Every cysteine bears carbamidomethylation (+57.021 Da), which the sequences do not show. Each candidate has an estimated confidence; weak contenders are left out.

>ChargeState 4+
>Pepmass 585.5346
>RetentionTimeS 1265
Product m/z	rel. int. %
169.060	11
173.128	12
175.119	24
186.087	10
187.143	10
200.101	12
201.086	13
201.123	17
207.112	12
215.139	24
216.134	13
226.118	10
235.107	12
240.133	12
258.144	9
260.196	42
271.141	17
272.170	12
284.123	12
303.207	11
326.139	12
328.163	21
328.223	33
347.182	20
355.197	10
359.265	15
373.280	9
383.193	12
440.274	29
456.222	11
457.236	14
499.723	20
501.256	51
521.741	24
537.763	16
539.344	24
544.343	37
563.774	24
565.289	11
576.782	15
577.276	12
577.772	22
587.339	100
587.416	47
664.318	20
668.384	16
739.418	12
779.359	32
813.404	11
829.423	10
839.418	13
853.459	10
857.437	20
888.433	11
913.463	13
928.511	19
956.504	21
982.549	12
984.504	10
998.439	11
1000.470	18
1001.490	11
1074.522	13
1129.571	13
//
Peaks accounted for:
y3 +HRK 440.274
y4 +V 539.344
y5 +E 668.384
y6 +A 739.418
y7 +N 853.459
y9 +EF 1129.571
y9(2+) 565.289
b2 +[Carbamyl]-RF 347.182
b4 +PG 501.256
b5 +Y 664.318
Candidate: [Carbamyl]-RFPGYDSESKEFNAEVHRK
Match confidence: 0.99
Modifications: carbamylation on the N-terminus | Formula: C102H151N31O33 | Calculated mass: 2338.1091 Da | Error: +0.1 ppm | Explained intensity: 17% | Cleavages seen: 9 of 18 | Taxon: Homo sapiens | Observed mass: 2338.109 Da | Order taken from the database: R1-F2, P3-G4, D6-K10, E11-F12, H17-K19

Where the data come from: Material from Homo sapiens was analysed. Recorded for this sample: material: lung tissue; clinical group: lung squamous cell carcinoma tumor; method: label-free LC-MS/MS, Q Exactive, basic reversed-phase fractionation; fraction: bRPLC fraction 12. Proteolysis was carried out with trypsin. MS2 fragmentation method: HCD.